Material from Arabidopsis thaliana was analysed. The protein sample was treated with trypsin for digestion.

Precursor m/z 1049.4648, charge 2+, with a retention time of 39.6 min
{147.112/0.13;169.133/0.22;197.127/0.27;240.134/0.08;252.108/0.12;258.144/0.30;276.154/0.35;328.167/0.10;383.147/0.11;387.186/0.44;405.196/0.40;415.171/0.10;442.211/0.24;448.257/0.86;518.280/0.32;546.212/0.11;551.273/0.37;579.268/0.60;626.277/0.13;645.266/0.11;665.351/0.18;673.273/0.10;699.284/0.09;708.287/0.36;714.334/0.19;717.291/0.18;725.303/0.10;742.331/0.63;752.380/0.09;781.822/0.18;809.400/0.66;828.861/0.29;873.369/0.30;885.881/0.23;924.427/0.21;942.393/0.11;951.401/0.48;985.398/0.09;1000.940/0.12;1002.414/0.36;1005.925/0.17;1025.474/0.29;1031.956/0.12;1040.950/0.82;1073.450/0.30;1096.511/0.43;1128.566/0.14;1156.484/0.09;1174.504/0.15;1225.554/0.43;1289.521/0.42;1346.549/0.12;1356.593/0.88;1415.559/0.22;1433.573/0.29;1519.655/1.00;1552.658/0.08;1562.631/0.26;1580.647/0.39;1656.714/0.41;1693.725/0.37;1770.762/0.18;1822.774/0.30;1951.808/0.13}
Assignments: 1519.655 y13 | 1356.593 y12 | 1040.950 prec-NH3++ | 809.400 y7 | 742.331 b6 | 579.268 b5 | 951.401 y16++ | 387.186 y3-H2O | 1225.554 y11 | 1096.511 y10 | 1289.521 b11 | 1656.714 y14 | 405.196 y3 | 1580.647 b14 | 1693.725 b15 | 551.273 a5 | 708.287 b13-H2O++ | 1002.414 b8 | 276.154 y2 | 518.280 y4 | 1073.450 b9 | 1822.774 b16 | 873.369 b7 | 258.144 y2-H2O | 828.861 y14++ | 1433.573 b13 | 1025.474 y9 | 197.127 b2 | 1562.631 b14-H2O | 442.211 b4 | 885.881 y15++ | 1415.559 b13-H2O | 169.133 a2 | 924.427 y8 | 714.334 a6 | 665.351 y5 | 781.822 b14-H2O++ | 717.291 b13++ | 1770.762 y15 | 1174.504 b10 | 147.112 y1 | 1951.808 b17 | 252.108 internal NH | 1000.940 y17++ | 1346.549 b12 | 546.212 internal MNHY | 942.393 y16-H2O++ | 383.147 internal MNH | 645.266 b11++ | 328.167 b3 | 725.303 b6-NH3 | 415.171 internal NHY | 752.380 y6 | 1156.484 b10-H2O | 1552.658 a14
Top hit: PVMNHYMEATDGSFIEEK - near certain, 99%
Mods: none
Precursor mass error: -1.6 ppm
Bond coverage: 17 of 17
Observed mass: 2096.915 Da
Residues whose order the peaks leave open: none